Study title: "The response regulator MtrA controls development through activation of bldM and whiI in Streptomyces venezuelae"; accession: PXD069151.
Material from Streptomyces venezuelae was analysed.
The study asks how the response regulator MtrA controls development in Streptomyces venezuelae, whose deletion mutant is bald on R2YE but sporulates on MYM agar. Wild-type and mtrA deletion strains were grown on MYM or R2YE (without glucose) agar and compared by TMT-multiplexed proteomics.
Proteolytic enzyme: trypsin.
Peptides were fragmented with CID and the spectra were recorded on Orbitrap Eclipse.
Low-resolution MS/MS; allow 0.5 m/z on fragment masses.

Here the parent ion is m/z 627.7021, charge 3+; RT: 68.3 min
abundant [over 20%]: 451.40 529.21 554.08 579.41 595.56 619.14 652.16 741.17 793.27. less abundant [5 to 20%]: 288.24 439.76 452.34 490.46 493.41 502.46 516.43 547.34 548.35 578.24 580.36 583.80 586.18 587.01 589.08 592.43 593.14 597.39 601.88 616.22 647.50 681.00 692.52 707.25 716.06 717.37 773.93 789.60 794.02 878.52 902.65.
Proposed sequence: [+304.2071]-GGEIQLTDALQK[+304.2071] (0.99)
Chemical formula: C70[13C]14H143N17[15N]4O26 | Theoretical neutral mass: 1880.0864 Da | Error: -1.0 ppm | From protein: UTP--glucose-1-phosphate uridylyltransferase (galU, A0A5P2DBD0) | Position in protein: 230-241 | Neutral mass: 1880.084 Da | Order taken from the database: G1-Q5, D8-A9
Fragment matches:
y1+ 451.40
y2+ 579.41
y3+ 692.52
y5+ 878.52
y6++ 490.46
b5+ 789.60
b6+ 902.65
b7++ 502.46
b9++ 595.56
b10++ 652.16
b11++ 716.06
b7-H2O++ 493.41
b9-H2O++ 586.18
y1+ iso1 452.34
y2+ iso1 580.36